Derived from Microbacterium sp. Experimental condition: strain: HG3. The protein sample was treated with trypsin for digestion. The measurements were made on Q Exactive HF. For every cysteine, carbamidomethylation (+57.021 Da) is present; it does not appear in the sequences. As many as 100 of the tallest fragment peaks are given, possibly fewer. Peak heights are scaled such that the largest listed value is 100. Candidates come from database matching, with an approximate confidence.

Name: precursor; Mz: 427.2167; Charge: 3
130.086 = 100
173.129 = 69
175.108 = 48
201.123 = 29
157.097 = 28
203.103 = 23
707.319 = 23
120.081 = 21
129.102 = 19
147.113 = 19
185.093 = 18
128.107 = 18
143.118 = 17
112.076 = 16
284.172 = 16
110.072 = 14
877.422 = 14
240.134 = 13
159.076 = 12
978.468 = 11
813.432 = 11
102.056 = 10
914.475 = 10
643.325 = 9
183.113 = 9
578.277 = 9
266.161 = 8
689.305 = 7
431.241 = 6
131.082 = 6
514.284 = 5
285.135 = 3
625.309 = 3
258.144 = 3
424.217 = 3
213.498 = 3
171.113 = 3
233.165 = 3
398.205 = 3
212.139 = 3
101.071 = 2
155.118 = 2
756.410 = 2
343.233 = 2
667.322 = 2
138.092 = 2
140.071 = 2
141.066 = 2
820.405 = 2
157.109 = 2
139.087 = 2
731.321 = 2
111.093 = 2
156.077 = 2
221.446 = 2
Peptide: TTVTGIEM(+15.99)FHK (prob. 99%)
Modified residues: oxidation on M8 | Monoisotopic mass: 1278.6278 Da | Share of listed intensity explained: 81% | Bonds covered: 9 of 10 | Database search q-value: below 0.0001 | Observed mass: 1278.628 Da | Residues the ladder does not order: none
Labelled peaks:
ion	m/z
imm E	102.06
imm H	110.07
imm F	120.08
y1-H2O	129.10
y1-NH3	130.09
int TG-CO	131.08
int TG-H2O	141.07
int GI-CO	143.12
y1	147.11
int TG	159.08
int GI	171.11
int TV-CO	173.13
a2	175.11
int TV-H2O	183.11
b2-H2O	185.09
int TV	201.12
b2	203.10
int VTG-H2O	240.13
int VTG	258.14
y2-H2O	266.16
y2	284.17
int FH	285.14
y3	431.24
y4	578.28
y5-H2O	689.31
y5	707.32
y6-CH4SO	756.41
y6	820.41
y7	877.42
y8-CH4SO	914.48
y8	978.47